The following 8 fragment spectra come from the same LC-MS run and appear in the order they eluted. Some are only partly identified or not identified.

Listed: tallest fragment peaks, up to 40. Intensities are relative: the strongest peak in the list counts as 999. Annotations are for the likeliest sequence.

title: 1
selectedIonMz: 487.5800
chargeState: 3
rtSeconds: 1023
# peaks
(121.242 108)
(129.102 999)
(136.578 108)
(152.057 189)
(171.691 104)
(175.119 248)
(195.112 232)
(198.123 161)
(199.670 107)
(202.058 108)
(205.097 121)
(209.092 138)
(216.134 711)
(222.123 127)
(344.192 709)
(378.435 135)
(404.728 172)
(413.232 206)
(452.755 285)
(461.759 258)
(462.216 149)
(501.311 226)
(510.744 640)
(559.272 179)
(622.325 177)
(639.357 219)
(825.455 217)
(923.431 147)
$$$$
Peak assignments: 175.119 y1 | 195.112 internal PP | 198.123 b2-H2O | 216.134 b2 | 344.192 b3 | 413.232 y8-H3PO4^2+ | 461.759 y9-H3PO4^2+ | 462.216 y8^2+ | 501.311 y4 | 510.744 y9^2+ | 559.272 y10^2+ | 825.455 y8-H3PO4 | 923.431 y8
Putative peptide: SKQPPPASS[Phospho]PTKR
Probability: 75%
Also possible: SKQPPPAS[Phospho]SPTKR, 25%
The site of the modification is ambiguous.

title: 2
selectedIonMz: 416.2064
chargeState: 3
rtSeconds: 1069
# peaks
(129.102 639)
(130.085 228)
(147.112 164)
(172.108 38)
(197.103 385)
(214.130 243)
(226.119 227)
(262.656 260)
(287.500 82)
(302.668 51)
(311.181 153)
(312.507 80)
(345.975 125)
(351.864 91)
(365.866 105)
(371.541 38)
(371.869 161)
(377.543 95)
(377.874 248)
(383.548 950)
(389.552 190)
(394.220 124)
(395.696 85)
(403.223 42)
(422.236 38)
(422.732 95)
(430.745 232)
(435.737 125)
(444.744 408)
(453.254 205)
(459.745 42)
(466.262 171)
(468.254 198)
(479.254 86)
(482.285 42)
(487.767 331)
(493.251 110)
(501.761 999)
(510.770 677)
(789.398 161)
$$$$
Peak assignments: 129.102 y1-H2O | 130.085 y1-NH3 | 147.112 y1 | 197.103 b2-NH3 | 214.130 b2 | 262.656 b5^2+ | 302.668 b6-NH3^2+ | 311.181 b3 | 383.548 prec-H3PO4^3+ | 394.220 b8-H3PO4^2+ | 444.744 b9-H3PO4^2+ | 468.254 y9-H3PO4^2+ | 501.761 b10-H3PO4^2+
Putative peptide: GRPGRPPS[Phospho]TNK
Probability: 65%
Also possible: GRPGRPPST[Phospho]NK, 35%
The site of the modification is ambiguous.

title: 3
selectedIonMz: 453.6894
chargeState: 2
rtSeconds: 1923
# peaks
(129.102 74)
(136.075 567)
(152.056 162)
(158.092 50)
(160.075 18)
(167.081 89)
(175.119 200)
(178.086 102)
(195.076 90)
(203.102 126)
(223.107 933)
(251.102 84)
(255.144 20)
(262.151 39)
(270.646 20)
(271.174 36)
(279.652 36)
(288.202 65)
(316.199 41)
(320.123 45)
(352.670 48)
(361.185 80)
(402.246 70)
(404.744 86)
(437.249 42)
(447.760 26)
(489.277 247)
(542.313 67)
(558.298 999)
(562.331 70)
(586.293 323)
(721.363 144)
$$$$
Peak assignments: 136.075 immonium Y | 158.092 y1-NH3 | 175.119 y1 | 223.107 a2 | 251.102 b2 | 271.174 y2-NH3 | 279.652 y5-H3PO4^2+ | 288.202 y2 | 320.123 b3-H3PO4 | 361.185 y6-H3PO4^2+ | 402.246 y3 | 489.277 y4 | 558.298 y5-H3PO4 | 721.363 y6-H3PO4
Putative peptide: SYS[Phospho]SNLR
Probability: 99%
Also possible: nothing close
Modified residues: phosphorylation on S3 | Calculated mass: 905.3644 Da | Precursor error: -0.2 ppm | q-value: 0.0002

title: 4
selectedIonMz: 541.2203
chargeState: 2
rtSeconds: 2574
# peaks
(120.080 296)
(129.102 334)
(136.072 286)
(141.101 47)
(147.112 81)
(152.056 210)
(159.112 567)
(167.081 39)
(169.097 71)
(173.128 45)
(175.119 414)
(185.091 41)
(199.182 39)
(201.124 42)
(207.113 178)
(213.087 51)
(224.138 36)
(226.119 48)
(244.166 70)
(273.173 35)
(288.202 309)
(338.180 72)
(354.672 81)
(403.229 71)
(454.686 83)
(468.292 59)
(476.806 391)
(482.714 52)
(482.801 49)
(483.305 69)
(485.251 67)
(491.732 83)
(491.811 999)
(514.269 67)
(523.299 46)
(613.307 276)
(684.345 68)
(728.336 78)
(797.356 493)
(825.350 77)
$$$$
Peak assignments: 120.080 immonium F | 159.112 a2 | 169.097 b2-H2O | 175.119 y1 | 338.180 y2 | 485.251 y3 | 613.307 y4 | 728.336 y5 | 797.356 y6-H3PO4
Putative peptide: SVS[Phospho]DQFYR
Probability: 75%
Also possible: S[Phospho]VSDQFYR, 25%
The site of the modification is ambiguous.

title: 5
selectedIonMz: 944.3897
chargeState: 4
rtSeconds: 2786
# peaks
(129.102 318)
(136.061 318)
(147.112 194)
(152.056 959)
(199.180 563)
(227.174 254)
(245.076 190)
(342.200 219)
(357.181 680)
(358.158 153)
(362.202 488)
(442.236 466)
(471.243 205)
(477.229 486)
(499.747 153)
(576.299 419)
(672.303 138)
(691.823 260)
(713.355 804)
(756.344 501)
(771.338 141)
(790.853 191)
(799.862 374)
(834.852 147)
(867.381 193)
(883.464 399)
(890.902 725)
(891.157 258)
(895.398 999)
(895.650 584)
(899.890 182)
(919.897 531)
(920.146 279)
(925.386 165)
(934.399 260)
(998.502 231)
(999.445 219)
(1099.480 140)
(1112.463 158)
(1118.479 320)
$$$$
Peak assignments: 129.102 y1-H2O | 147.112 y1 | 199.180 a2 | 227.174 b2 | 245.076 internal DE | 342.200 b3 | 357.181 y6^2+ | 358.158 internal LDE | 362.202 y3 | 442.236 y8^2+ | 471.243 b4 | 477.229 y4 | 499.747 y9^2+ | 576.299 y5 | 672.303 y12^2+ | 691.823 b12^2+ | 713.355 y6 | 756.344 b13^2+ | 771.338 y14-H3PO4^2+ | 790.853 b14-H2O^2+ | 799.862 b14^2+ | 883.464 y8 | 899.890 y16-H3PO4^2+ | 919.897 prec-H3PO4^4+ | 920.146 prec-H3PO4^4+ isotope
Putative peptide: ILDELDKDDSTHESLS[Phospho]QES[Phospho]ESEEDGIHVDSQK
Probability: 65%
Also possible: ILDELDKDDSTHES[Phospho]LSQES[Phospho]ESEEDGIHVDSQK, 20%; ILDELDKDDSTHESLS[Phospho]QESES[Phospho]EEDGIHVDSQK, 5%
The site of the modification is ambiguous.

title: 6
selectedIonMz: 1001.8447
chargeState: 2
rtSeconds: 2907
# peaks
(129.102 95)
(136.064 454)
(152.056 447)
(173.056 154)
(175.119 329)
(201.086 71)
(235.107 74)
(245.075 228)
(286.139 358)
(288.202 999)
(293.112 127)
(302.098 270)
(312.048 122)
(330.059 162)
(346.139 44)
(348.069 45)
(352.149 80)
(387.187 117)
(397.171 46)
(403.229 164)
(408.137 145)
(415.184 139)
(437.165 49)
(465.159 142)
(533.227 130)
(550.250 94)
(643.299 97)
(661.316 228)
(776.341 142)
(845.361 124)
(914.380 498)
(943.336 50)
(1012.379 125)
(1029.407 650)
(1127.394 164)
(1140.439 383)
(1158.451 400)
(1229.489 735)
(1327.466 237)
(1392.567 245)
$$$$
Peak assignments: 175.119 y1 | 286.139 b3 | 288.202 y2 | 302.098 internal GDE | 387.187 a4 | 397.171 b4-H2O | 403.229 y3 | 408.137 internal DEY | 415.184 b4 | 465.159 internal GDEY | 643.299 y5-H2O | 661.316 y5 | 776.341 y6 | 845.361 y7-H3PO4 | 943.336 y7 | 1127.394 y9-H3PO4 | 1327.466 y11-H3PO4
Putative peptide: IGDEYAEDS[Phospho]S[Phospho]DEEDIR
Probability: 99%
Also possible: nothing close
Modified residues: phosphorylation on S9 and phosphorylation on S10 | Calculated mass: 2001.6766 Da | Precursor error: -0.9 ppm

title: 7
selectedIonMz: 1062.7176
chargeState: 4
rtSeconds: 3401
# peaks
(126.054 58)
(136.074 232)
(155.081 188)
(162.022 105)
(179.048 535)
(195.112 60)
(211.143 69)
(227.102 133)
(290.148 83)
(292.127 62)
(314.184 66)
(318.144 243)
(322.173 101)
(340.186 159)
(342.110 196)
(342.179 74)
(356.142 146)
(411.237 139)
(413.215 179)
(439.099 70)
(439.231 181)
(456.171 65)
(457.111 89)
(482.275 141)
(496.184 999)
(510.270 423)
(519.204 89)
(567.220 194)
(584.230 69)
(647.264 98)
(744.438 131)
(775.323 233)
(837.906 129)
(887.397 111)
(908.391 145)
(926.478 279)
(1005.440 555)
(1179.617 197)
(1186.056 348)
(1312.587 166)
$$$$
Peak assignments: 136.074 immonium Y | 155.081 internal PG | 179.048 y1 | 195.112 internal PP | 211.143 internal LP | 227.102 internal PE | 292.127 internal YQ | 318.144 internal PGY | 322.173 internal LPE-H2O | 340.186 internal LPE | 342.110 y2 | 342.179 internal PPF | 356.142 internal EPE | 413.215 internal PPFA | 439.231 internal PPPF | 456.171 internal PEND | 496.184 y4 | 510.270 internal PPPFA | 519.204 internal PEEY | 567.220 b5 | 584.230 internal PENDQ | 647.264 internal PEEYQ | 775.323 internal PEEYQQ | 837.906 b16-H3PO4^2+ | 908.391 y8 | 1005.440 y9 | 1186.056 b22-H3PO4^2+
Putative peptide: ALSS[Phospho]QESKPEHQGLAEPENDQLPEEYQQPPPFAPGYC[Carbamidomethyl]
Probability: 20%
Also possible: ALSSQES[Phospho]KPEHQGLAEPENDQLPEEYQQPPPFAPGYC[Carbamidomethyl], 20%; ALS[Phospho]SQESKPEHQGLAEPENDQLPEEYQQPPPFAPGYC[Carbamidomethyl], 20%
The site of the modification is ambiguous.

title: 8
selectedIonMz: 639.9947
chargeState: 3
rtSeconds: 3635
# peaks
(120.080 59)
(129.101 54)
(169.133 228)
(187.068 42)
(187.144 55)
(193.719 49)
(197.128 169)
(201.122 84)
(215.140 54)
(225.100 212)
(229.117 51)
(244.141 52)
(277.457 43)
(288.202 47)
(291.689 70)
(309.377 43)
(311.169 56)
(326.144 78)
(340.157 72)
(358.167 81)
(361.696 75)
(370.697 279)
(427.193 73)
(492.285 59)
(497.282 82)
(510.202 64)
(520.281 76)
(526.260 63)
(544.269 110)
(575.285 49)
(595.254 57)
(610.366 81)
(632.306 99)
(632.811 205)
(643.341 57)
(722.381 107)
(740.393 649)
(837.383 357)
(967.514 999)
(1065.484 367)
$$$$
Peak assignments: 169.133 internal PV-CO | 197.128 internal PV | 201.122 internal ID-CO | 229.117 internal ID | 244.141 b2 | 326.144 internal SHT | 340.157 y3-H2O | 358.167 y3 | 361.696 y7-H2O^2+ | 370.697 y7^2+ | 427.193 y4-H2O | 497.282 b5-H3PO4 | 520.281 internal PVVSH | 526.260 y5-H2O | 544.269 y5 | 595.254 b5 | 610.366 b6-H3PO4 | 643.341 y6 | 722.381 y7-H2O | 740.393 y7 | 837.383 b7 | 967.514 b9-H3PO4 | 1065.484 b9
Putative peptide: SRLS[Phospho]AIEIDIPVVSHTT
Probability: 80%
Also possible: S[Phospho]RLSAIEIDIPVVSHTT, 15%
The site of the modification is ambiguous.

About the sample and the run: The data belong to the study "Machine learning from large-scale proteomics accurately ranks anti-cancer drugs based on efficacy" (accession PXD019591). Taxonomy: Homo sapiens. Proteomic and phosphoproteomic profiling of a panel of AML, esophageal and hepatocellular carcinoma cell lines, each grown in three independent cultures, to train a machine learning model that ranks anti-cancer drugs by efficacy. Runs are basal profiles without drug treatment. The sample: material: cancer cell line. Cleaved with trypsin. Spectra from Q Exactive Plus.